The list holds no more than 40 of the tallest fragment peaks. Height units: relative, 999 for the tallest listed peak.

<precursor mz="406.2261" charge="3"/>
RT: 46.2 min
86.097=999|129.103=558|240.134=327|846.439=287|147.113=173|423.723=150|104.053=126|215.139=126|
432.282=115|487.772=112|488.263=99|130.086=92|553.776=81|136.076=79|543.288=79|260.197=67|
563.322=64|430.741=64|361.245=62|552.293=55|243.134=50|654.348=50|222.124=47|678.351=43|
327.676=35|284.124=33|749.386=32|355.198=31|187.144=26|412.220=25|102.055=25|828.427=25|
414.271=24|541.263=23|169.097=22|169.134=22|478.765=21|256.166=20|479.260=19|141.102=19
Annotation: {"147.113": "y1+", "260.197": "y2+", "361.245": "y3+", "432.282": "y4+", "563.322": "y5+", "678.351": "y6+", "749.386": "y7+", "846.439": "y8+", "423.723": "y8++", "487.772": "y9++", "552.293": "y10++", "243.134": "b2+", "654.348": "b6+", "327.676": "b6++", "129.103": "y1-H2O+", "130.086": "y1-NH3+", "414.271": "y4-H2O+", "828.427": "y8-H2O+", "478.765": "y9-H2O++", "479.260": "y9-NH3++", "543.288": "y10-H2O++", "215.139": "a2+", "141.102": "int(PA-CO)", "169.097": "int(PA)", "284.124": "int(PAD)", "355.198": "int(EKP)", "412.220": "int(KPAD)", "86.097": "L/I immonium", "102.055": "E immonium", "104.053": "M immonium"}
Interpretation: LEKPADMATIK (confident, 99%)
Mods: none | Chemical formula: C53H93N13O17S | Precursor mass error: +2.6 ppm | Measured neutral mass: 1215.656 Da | Order not shown by the fragments: none

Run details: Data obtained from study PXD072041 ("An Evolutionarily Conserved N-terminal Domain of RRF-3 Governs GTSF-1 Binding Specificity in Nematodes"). Species in the dataset: Caenorhabditis briggsae and Pristionchus pacificus. Conditions of this sample: material: whole animals (gravid adults); genotype: wild type; treatment: IgG control (rabbit IgG); time: adult; extract: immunoprecipitation. Digestion enzyme: trypsin. The spectra come from Q Exactive Plus, and fragmentation was by HCD.